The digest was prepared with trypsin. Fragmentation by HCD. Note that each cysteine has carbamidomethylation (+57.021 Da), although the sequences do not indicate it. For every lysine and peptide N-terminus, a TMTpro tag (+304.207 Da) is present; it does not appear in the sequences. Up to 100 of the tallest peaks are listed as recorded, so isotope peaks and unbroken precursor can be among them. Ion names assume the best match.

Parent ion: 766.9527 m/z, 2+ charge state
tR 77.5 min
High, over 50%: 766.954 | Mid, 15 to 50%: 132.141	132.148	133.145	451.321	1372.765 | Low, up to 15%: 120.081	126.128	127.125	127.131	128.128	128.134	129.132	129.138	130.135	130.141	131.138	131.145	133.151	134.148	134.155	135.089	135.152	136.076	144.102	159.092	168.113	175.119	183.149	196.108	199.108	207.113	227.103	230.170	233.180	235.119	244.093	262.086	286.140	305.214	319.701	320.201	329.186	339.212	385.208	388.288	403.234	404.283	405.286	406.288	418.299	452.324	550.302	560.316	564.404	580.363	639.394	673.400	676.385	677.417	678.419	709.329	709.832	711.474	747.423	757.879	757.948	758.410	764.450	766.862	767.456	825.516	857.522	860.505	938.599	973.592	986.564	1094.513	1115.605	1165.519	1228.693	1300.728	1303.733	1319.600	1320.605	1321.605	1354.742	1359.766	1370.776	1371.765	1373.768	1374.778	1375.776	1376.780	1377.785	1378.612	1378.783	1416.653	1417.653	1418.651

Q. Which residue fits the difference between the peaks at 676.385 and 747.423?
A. A residue mass of 71.037, that of alanine (A), matches the observed gap of 71.038.

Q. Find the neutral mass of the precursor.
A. 1531.891 Da, where the mass equals 2 times (m/z − 1.00728).

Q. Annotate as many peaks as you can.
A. {"175.119": "y1", "560.316": "y6", "673.400": "y7", "857.522": "y9", "986.564": "y10", "1115.605": "y11", "418.299": "b1", "676.385": "b3", "747.423": "b4", "860.505": "b5", "973.592": "b6", "757.948": "parent-H2O^2", "766.954": "parent^2", "305.214": "cleaved tag", "126.128": "reporter ion", "127.125": "reporter ion", "127.131": "reporter ion", "128.128": "reporter ion", "128.134": "reporter ion", "129.132": "reporter ion", "129.138": "reporter ion", "130.135": "reporter ion", "130.141": "reporter ion", "131.138": "reporter ion", "131.145": "reporter ion", "132.141": "reporter ion", "132.148": "reporter ion", "133.145": "reporter ion", "133.151": "reporter ion", "134.148": "reporter ion", "134.155": "reporter ion", "135.152": "reporter ion", "767.456": "parent^2 M+1"}

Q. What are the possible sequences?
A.
#1 LEEAILGSIGAR, probability 0.99

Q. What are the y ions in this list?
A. y1, y6, y7, y9, y10 and y11.